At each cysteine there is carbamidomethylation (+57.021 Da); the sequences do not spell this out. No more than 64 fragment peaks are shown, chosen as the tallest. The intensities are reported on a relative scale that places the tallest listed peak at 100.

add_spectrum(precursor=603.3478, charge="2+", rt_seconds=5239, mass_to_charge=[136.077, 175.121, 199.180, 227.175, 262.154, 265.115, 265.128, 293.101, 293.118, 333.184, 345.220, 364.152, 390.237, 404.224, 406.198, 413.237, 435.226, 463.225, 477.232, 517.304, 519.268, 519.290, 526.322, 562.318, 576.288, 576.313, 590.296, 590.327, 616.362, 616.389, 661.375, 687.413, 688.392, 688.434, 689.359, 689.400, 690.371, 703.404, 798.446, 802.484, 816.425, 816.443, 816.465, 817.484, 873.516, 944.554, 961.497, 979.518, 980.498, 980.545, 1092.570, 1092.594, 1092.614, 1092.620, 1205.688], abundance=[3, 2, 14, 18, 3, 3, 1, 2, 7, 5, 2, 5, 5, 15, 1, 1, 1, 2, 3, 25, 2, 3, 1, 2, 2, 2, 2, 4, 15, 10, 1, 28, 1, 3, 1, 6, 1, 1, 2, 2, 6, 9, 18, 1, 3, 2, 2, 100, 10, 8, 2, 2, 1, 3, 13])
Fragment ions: 136.077 (Imm-Y), 175.121 (y1), 199.180 (a2), 227.175 (b2), 262.154 (y2), 293.118 (internal YE), 333.184 (y3), 364.152 (internal YEA), 390.237 (b3), 404.224 (y4), 406.198 (internal IYE), 463.225 (internal YEAV), 517.304 (y5), 519.290 (b4), 590.327 (b5), 616.389 (y6), 687.413 (y7), 689.400 (b6), 798.446 (y8-H2O), 802.484 (b7), 816.465 (y8), 873.516 (b8), 944.554 (b9), 961.497 (y9-H2O), 979.518 (y9), 1092.614 (y10)
Proposed sequence: IIYEAVLAASR (99%)
Formula: C55H92N14O16; Error: -0.4 ppm; Backbone bonds with an ion: 10 of 10; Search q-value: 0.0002; Precursor neutral mass: 1204.681 Da; Order taken from the database: none

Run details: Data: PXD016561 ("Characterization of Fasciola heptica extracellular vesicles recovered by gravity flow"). Sample origin: Fasciola hepatica. Experimental condition: material: extracellular vesicles from excretory-secretory products; time: adult stage, 5 h culture; extract: gravity flow dialysis isolation. Protein digestion was performed with trypsin.